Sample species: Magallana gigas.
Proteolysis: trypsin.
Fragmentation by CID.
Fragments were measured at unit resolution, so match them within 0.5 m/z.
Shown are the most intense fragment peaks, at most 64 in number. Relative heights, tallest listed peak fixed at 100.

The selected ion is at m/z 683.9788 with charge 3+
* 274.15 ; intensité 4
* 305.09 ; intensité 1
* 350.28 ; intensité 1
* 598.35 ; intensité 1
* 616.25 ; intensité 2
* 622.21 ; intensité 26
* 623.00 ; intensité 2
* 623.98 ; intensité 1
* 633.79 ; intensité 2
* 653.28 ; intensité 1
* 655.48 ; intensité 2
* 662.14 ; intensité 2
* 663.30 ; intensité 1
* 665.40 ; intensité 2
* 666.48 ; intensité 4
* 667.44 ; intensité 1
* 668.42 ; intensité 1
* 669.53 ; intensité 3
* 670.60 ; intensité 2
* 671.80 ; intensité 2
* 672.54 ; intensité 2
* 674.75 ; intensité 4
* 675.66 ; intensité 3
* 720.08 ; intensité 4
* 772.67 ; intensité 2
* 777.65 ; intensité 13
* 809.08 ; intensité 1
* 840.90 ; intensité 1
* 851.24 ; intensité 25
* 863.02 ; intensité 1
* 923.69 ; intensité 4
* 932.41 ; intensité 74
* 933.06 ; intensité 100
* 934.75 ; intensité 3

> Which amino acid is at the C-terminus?
K (lysine).

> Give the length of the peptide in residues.
Peptide length = 19 residues.

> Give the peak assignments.
  633.79 y_12 2+
  669.53 y_13 2+ +A
  720.08 y_14 2+ +T
  777.65 y_15 2+ +D
  851.24 y_16 2+ +F
  932.41 y_17 2+ +Y
  622.21 y_17 3+

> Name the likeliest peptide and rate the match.
SVYFDTAAFDAAEGHSYAK [very strong]

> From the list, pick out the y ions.
y12, y13, y14, y15, y16 and y17.

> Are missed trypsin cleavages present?
No missed cleavages.

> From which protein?
Cysteine--tRNA ligase, cytoplasmic (A0A8W8MSS6), residues 224 to 242; number of other genes with the same peptide: 1.

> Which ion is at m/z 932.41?
m/z 932.41: y_17 2+, the last 17 residues (YFDTAAFDAAEGHSYAK), charge 2+.